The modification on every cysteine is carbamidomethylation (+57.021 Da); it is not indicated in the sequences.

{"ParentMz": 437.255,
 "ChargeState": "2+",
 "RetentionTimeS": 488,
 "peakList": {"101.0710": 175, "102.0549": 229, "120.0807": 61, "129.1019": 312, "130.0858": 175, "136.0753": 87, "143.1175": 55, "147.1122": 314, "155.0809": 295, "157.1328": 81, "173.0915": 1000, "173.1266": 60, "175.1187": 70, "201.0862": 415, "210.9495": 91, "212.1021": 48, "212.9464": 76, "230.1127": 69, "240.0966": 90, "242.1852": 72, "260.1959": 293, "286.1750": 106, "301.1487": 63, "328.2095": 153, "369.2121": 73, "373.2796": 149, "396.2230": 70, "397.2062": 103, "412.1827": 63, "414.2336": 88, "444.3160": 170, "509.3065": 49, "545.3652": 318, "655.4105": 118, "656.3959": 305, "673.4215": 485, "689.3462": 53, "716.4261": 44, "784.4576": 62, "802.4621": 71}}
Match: AEQTALLK (confidence 99%)
Modified residues: none
Monoisotopic mass: 872.4967 Da
Intensity explained: 79%
Bonds covered: 7 of 7
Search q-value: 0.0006
Organism: Dictyostelium discoideum
Measured neutral mass: 872.495 Da
Peak identities:
ion	m/z
imm Q	101.0710
imm E	102.0549
y(1)-H2O	129.1019
y(1)-NH3	130.0858
y(1)	147.1122
a(2)	173.0915
b(2)	201.0862
internal QT-H2O	212.1021
internal QT	230.1127
y(2)-H2O	242.1852
y(2)	260.1959
internal TAL	286.1750
a(3)	301.1487
y(6)-H2O++	328.2095
y(3)	373.2796
b(4)-H2O	412.1827
internal QTAL	414.2336
y(4)	444.3160
y(5)	545.3652
y(6)-H2O	655.4105
y(6)-NH3	656.3959
y(6)	673.4215
y(7)-H2O	784.4576
y(7)	802.4621

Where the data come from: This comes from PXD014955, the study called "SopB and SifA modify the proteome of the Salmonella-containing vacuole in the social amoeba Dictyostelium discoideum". Organisms in this study: Dictyostelium discoideum and Salmonella enterica subsp. enterica serovar Typhimurium str. 14028S. Conditions of this sample: fraction: gel slice 4. Proteins were digested with trypsin. Tandem mass spectra were obtained on Q Exactive by means of HCD fragmentation.